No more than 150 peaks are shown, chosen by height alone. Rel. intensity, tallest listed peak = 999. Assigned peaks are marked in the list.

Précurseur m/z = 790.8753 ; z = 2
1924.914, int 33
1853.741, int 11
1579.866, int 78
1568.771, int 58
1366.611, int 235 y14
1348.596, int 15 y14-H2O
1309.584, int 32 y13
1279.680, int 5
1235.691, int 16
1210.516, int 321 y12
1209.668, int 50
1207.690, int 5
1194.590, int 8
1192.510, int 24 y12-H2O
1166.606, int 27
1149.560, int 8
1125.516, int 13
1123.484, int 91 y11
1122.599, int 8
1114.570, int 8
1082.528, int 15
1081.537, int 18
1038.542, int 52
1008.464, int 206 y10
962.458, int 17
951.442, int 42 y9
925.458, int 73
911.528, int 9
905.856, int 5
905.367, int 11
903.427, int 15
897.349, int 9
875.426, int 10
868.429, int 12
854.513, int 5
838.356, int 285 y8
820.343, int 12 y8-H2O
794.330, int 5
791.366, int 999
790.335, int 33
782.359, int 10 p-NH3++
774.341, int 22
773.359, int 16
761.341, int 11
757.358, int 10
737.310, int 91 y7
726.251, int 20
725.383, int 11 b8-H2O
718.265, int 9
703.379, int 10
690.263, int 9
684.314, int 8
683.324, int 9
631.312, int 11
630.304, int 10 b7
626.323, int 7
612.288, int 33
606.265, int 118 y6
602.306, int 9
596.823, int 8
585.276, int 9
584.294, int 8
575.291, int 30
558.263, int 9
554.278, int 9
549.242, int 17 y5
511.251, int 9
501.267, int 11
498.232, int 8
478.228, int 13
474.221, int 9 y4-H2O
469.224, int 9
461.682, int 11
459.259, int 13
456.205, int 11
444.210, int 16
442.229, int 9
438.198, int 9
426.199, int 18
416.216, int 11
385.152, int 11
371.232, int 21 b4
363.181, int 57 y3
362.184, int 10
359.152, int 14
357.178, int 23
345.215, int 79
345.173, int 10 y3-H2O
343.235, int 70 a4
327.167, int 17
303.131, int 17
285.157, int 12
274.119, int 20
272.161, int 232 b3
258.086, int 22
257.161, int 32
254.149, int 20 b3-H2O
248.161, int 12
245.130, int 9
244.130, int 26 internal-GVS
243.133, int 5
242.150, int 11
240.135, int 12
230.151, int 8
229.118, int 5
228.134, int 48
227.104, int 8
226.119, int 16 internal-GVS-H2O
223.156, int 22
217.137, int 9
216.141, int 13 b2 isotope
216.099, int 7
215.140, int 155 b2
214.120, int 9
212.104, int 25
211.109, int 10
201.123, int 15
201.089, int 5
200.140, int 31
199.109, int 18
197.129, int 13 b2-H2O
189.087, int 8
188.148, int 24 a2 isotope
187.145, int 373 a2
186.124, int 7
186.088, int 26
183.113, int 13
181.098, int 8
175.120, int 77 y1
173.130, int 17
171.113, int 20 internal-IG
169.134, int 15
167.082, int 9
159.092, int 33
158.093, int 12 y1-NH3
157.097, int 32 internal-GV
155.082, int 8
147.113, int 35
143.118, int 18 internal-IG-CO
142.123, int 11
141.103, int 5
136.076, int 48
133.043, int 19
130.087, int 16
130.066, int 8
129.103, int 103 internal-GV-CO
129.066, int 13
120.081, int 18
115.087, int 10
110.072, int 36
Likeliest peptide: TIGVSDGITMGGEGMR
Confidence: 99%
Mods: none
Explained intensity: 49%
Backbone bonds with an ion: 12 of 15
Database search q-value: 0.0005
Protein: dihydroxy-acid dehydratase (SMACR_02039, A0A8S8ZSF6)
Position in protein: 120-135
Species: Sordaria macrospora
Observed mass: 1579.736 Da

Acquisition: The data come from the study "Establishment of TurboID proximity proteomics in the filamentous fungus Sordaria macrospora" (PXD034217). Sample from Sordaria macrospora. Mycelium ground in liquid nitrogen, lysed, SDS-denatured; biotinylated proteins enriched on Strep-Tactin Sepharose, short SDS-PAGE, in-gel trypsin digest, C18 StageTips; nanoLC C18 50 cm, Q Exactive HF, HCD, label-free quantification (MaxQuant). The proteins were cleaved with trypsin. These spectra were measured on Q Exactive HF. These are deconvoluted peaks, so an ion of higher charge, the precursor included, can appear at its 1+ m/z.